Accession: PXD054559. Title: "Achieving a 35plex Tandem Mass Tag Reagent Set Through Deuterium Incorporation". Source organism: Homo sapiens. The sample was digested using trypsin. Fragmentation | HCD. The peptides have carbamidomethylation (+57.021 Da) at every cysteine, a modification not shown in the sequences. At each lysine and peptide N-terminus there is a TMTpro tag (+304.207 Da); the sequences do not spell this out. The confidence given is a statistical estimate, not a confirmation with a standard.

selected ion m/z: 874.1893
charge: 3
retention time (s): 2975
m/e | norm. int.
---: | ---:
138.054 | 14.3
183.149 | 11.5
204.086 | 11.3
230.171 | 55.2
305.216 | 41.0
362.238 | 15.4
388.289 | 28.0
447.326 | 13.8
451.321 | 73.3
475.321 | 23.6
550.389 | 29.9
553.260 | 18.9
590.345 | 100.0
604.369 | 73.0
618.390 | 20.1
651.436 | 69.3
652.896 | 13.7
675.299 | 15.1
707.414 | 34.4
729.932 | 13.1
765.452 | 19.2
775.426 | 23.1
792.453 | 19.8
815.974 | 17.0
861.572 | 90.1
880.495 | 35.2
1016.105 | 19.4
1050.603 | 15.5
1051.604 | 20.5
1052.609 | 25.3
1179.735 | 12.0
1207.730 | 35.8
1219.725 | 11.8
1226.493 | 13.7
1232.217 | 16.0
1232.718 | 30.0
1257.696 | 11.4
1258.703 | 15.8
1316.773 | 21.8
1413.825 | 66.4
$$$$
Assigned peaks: 451.321 (y1 +K), 550.389 (y2 +V), 651.436 (y3 +T), 861.572 (y5 +PI), 1219.725 (y9), 1316.773 (y10 +P), 1413.825 (y11 +P), 707.414 (y11^2), 1016.105 (y14^2 +GQK), 362.238 (b1 +G), 475.321 (b2 +L), 590.345 (b3 +N(deam)), 775.426 (b5 +GQ), 1207.730 (b6 +K), 604.369 (b6^2), 652.896 (b7^2 +P), 729.932 (b9^2 +PG), 765.452 (b10^2 +A), 815.974 (b11^2 +T), 880.495 (b12^2 +E), 447.326 (a2), 1179.735 (a6), 553.260 (internal PPGATE), 618.390 (internal GQK), 305.216 (tag ion)
Putative peptide: GLN(deam)GQKPPGATEPITVK, 99%
Theoretical neutral mass: 2619.5417 Da | Precursor mass error: +1.7 ppm | Intensity explained: 75% | Backbone bonds with an ion: 14 of 16 | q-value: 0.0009 | Protein match: ELAV-like protein 2 (ELAVL2, Q12926) | Position in protein: 185-201 | Protein's organism: Homo sapiens